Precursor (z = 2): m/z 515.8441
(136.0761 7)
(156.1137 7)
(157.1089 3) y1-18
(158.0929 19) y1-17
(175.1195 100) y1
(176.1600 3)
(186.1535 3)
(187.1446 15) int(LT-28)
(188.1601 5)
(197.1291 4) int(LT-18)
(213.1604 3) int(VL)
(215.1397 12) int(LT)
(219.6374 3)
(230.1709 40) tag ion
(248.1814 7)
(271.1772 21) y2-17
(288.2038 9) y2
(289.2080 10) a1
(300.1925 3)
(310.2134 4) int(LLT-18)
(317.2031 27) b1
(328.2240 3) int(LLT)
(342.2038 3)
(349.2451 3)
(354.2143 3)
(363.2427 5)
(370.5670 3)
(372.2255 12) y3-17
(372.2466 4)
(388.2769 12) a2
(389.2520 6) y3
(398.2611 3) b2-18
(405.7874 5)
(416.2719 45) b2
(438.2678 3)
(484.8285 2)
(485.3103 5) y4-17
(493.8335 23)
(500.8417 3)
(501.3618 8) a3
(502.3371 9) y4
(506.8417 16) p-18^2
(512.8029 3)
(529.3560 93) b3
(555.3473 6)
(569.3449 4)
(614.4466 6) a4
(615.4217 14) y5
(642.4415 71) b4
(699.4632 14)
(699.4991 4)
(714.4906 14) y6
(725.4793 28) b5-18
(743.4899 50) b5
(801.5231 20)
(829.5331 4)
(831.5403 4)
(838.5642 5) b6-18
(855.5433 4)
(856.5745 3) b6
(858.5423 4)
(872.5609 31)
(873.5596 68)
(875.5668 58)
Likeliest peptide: [+229.1629]-SVLLTLR [99%]
Precursor mass error: -1.2 ppm
Matched intensity: 68%
Backbone bonds with an ion: 6 of 6
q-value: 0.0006
From protein: FI01423p (GstE3, A1ZB68)
Protein positions: 17-23
Order taken from the database: none

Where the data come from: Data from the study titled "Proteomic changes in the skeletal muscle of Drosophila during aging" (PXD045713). The biological source of the sample is Drosophila melanogaster. Sample conditions: run type: fraction series; strain: w1118; material: thorax (skeletal muscle), male; mixed conditions: age 1 week and 8 weeks; fraction: 15. The enzyme used for digestion was trypsin. Mass spectrometer: Orbitrap Fusion. Fragmentation method: HCD.